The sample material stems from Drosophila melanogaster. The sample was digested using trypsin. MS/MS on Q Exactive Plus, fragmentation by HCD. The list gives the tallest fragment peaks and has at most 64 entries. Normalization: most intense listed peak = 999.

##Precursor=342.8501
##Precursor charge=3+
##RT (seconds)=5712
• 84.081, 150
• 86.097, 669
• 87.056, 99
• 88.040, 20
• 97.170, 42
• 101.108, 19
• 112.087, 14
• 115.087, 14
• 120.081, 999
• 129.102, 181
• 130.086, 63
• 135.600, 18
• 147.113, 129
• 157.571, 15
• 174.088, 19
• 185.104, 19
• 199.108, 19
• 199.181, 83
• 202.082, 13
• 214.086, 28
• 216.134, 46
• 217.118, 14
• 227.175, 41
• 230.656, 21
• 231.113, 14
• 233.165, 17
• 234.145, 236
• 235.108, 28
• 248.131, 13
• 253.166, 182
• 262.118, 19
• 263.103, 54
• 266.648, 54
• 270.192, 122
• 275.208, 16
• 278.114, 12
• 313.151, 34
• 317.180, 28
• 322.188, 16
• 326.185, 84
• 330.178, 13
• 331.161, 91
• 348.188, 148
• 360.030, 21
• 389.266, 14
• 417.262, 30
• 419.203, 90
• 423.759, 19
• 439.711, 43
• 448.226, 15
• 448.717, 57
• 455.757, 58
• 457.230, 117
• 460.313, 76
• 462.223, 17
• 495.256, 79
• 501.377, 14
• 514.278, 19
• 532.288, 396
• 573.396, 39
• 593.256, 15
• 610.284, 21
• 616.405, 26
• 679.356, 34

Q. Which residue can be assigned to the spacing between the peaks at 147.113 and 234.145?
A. The gap amounts to 87.032; the matching residue is serine (S) at residue mass 87.032.

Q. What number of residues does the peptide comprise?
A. The peptide is 8 residues long.

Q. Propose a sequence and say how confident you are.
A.
* LRFDFNSK (confidence 99%)

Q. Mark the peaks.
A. imm(F) = 120.081; imm(L/I) = 86.097; b4 = 532.288; y2 = 234.145; b2-NH3 = 253.166; y1-H2O = 129.102; imm(K-NH3) = 84.081; y3 = 348.188; y1 = 147.113; b2 = 270.192; y7(2+) = 457.230; imm(N) = 87.056; y3-NH3 = 331.161; int(RFD) = 419.203; y4 = 495.256; y1-NH3 = 130.086; y7-NH3(2+) = 448.717; int(FD) = 263.103; b4(2+) = 266.648; y2-H2O = 216.134; b5 = 679.356; b3 = 417.262; int(FD-CO) = 235.108; y5 = 610.284; imm(D) = 88.040; int(FN) = 262.118; int(NS-CO) = 174.088; b4-H2O = 514.278; imm(K) = 101.108; b2(2+) = 135.600; y7-H2O(2+) = 448.226; y5-NH3 = 593.256; a3 = 389.266; y2-NH3 = 217.118; imm(R-NH3) = 112.087; y3-H2O = 330.178; int(NS) = 202.082; y4(2+) = 248.131